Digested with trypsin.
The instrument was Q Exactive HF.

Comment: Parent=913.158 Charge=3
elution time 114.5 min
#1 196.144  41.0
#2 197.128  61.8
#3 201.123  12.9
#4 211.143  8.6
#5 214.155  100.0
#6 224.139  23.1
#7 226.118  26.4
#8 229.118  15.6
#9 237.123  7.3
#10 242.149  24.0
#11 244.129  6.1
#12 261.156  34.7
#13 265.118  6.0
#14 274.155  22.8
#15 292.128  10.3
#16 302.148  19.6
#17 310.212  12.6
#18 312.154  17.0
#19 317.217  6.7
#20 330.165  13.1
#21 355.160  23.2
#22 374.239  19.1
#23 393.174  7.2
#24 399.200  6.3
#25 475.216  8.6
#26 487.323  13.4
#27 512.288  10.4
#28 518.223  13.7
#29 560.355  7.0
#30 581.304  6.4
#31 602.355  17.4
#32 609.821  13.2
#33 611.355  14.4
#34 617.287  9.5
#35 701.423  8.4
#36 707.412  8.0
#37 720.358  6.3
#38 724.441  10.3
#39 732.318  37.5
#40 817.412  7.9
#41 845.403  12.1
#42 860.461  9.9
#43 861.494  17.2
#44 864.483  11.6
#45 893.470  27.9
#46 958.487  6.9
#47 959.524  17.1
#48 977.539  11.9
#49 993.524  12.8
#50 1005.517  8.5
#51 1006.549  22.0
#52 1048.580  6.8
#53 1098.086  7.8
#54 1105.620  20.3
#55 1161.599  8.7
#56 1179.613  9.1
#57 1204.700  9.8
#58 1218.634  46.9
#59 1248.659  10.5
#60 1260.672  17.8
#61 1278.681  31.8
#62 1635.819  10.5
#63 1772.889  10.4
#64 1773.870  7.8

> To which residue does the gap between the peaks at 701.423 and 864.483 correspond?
Observed difference: 163.060. Matching residue: tyrosine (Y). Residue mass: 163.063.

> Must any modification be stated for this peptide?
Modifications to report: none.

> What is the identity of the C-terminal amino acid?
Lysine, i.e. K.

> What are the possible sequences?
QLPGFPIVLHGSSSVPQEYVDIINK 0.99

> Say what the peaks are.
261.156 is y2+ +NK | 374.239 is y3+ +I | 487.323 is y4+ +I | 602.355 is y5+ +D | 701.423 is y6+ +V | 864.483 is y7+ +Y | 993.524 is y8+ +E | 1218.634 is y10+ +PQ | 609.821 is y10++ | 1635.819 is y15+ | 1772.889 is y16+ +H | 1098.086 is y20++ | 1248.659 is y23++ +PGF | 242.149 is b2+ +QL | 244.129 is y2-NH3+ | 224.139 is b2-H2O+ | 214.155 is a2+ | 302.148 is int(PGF) | 310.212 is int(PIV) | 355.160 is int(PQE) | 399.200 is int(PGFP) | 512.288 is int(PGFPI) | 518.223 is int(PQEY) | 560.355 is int(PIVLH) | 611.355 is int(PGFPIV) | 732.318 is int(PQEYVD)
Apparently also in the isolation window: DLTYQVVLGEYNLAVK, charge 2, m/z 912.99; its peaks: 229.118 is b2+ | 317.217 is y3+ | 330.165 is b3+ | 707.412 is y6+ | 720.358 is b6+ | 893.470 is y8+ | 1006.549 is y9+ | 1105.620 is y10+ | 1204.700 is y11+